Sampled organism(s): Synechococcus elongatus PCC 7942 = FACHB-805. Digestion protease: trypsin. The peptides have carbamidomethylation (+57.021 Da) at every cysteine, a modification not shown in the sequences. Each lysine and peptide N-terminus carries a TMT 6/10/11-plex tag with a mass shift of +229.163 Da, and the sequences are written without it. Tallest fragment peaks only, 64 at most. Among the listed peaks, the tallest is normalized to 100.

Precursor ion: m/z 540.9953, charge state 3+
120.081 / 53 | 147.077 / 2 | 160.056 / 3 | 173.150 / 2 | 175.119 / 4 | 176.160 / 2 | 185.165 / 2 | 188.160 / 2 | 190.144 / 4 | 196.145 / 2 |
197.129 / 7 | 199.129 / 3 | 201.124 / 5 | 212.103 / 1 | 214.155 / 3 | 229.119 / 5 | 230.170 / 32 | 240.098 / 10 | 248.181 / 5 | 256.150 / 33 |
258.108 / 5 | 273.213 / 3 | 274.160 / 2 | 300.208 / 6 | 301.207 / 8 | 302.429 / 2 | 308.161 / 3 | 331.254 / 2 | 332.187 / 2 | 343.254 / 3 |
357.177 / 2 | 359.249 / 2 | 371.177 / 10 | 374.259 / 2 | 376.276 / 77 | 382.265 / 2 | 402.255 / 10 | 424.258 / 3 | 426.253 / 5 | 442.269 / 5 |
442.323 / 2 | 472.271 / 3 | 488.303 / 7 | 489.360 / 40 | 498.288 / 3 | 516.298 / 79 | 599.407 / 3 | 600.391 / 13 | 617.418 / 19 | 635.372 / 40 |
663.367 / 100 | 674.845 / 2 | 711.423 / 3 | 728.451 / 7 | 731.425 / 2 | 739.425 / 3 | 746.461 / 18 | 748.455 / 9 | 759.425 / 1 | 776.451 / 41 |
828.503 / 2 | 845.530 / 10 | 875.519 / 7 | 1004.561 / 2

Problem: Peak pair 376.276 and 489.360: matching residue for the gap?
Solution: gap=113.084; residue=leucine or isoleucine (L/I); residue mass=113.084

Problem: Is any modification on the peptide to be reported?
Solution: No, there is none to report.

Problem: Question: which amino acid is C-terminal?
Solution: K, lysine.

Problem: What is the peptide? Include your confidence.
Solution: ATNFLVEQIK
Confidence: 99%
Next best: none found

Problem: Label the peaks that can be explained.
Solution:
120.081 immonium F
201.124 int. VE-CO
229.119 int. VE
230.170 whole tag
240.098 int. EQ-H2O
258.108 int. EQ
273.213 a1
301.207 b1
357.177 int. VEQ
359.249 y1-NH3
374.259 a2
376.276 y1
402.255 b2
488.303 a3
489.360 y2
498.288 b3-H2O
516.298 b3
599.407 y3-H2O
600.391 y3-NH3
617.418 y3
635.372 a4
663.367 b4
728.451 y4-H2O
746.461 y4
748.455 a5
759.425 b5-NH3
776.451 b5
828.503 y5-NH3
845.530 y5
875.519 b6
1004.561 b7